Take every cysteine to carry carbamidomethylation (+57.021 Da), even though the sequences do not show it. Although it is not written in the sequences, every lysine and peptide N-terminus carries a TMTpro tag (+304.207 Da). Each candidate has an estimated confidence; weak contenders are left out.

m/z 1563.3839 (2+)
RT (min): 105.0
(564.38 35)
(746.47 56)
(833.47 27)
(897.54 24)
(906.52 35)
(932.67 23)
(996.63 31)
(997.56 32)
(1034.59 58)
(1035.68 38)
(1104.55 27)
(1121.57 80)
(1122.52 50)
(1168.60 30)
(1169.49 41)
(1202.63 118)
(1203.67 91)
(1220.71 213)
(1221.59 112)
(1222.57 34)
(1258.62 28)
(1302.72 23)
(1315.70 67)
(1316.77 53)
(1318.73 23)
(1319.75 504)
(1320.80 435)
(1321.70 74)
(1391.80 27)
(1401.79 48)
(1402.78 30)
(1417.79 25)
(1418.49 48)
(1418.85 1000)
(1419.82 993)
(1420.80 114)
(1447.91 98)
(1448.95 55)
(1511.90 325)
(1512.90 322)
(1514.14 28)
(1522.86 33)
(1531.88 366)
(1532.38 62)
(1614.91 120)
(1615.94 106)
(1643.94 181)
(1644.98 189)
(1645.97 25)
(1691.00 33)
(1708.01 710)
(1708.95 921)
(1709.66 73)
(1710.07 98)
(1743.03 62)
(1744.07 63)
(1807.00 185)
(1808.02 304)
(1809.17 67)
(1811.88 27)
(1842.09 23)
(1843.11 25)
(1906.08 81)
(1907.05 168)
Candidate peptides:
- ITNLCQSVVVPVPVFGDVSM[+15.9949]VLK: high, 99%
Modified residues: oxidation on M20
Share of listed intensity explained: 73%
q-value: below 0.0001
Species: Streptomyces formicae
Order not fixed by the main ion series: I1-L4, P11-V12, P13-V14, G16-D17, S19-V21, L22-K23
Fragment matches:
(564.38 35) (y2+)
(746.47 56) (b4+)
(833.47 27) (n/a)
(897.54 24) (y5+)
(906.52 35) (b5+)
(932.67 23) (n/a)
(996.63 31) (y6+)
(997.56 32) (n/a)
(1034.59 58) (b6+)
(1035.68 38) (b6+ isotope)
(1104.55 27) (b7-NH3+)
(1121.57 80) (b7+)
(1122.52 50) (b7+ isotope)
(1168.60 30) (y8+)
(1169.49 41) (n/a)
(1202.63 118) (b8-H2O+)
(1203.67 91) (n/a)
(1220.71 213) (b8+)
(1221.59 112) (b8+ isotope)
(1222.57 34) (n/a)
(1258.62 28) (n/a)
(1302.72 23) (b9-NH3+)
(1315.70 67) (y9+)
(1316.77 53) (y9+ isotope)
(1318.73 23) (n/a)
(1319.75 504) (b9+)
(1320.80 435) (b9+ isotope)
(1321.70 74) (n/a)
(1391.80 27) (n/a)
(1401.79 48) (b10-NH3+)
(1402.78 30) (b10-NH3+ isotope)
(1417.79 25) (n/a)
(1418.49 48) (n/a)
(1418.85 1000) (b10+)
(1419.82 993) (b10+ isotope)
(1420.80 114) (n/a)
(1447.91 98) (n/a)
(1448.95 55) (n/a)
(1511.90 325) (y11+)
(1512.90 322) (y11+ isotope)
(1514.14 28) (n/a)
(1522.86 33) (n/a)
(1531.88 366) (n/a)
(1532.38 62) (n/a)
(1614.91 120) (b12+)
(1615.94 106) (b12+ isotope)
(1643.94 181) (n/a)
(1644.98 189) (n/a)
(1645.97 25) (n/a)
(1691.00 33) (y13-NH3+)
(1708.01 710) (y13+)
(1708.95 921) (y13+ isotope)
(1709.66 73) (n/a)
(1710.07 98) (n/a)
(1743.03 62) (n/a)
(1744.07 63) (n/a)
(1807.00 185) (y14+)
(1808.02 304) (n/a)
(1809.17 67) (n/a)
(1811.88 27) (n/a)
(1842.09 23) (n/a)
(1843.11 25) (n/a)
(1906.08 81) (y15+)
(1907.05 168) (n/a)

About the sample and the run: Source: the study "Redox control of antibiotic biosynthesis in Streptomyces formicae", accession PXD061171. The sample was prepared from Streptomyces formicae. Sample conditions: material: whole-cell biomass; medium: SFM agar; time: 5 days growth. Protease used: trypsin. Instrument: Orbitrap Eclipse; fragmentation: CID. The fragment scans are low resolution (about ±0.5 m/z).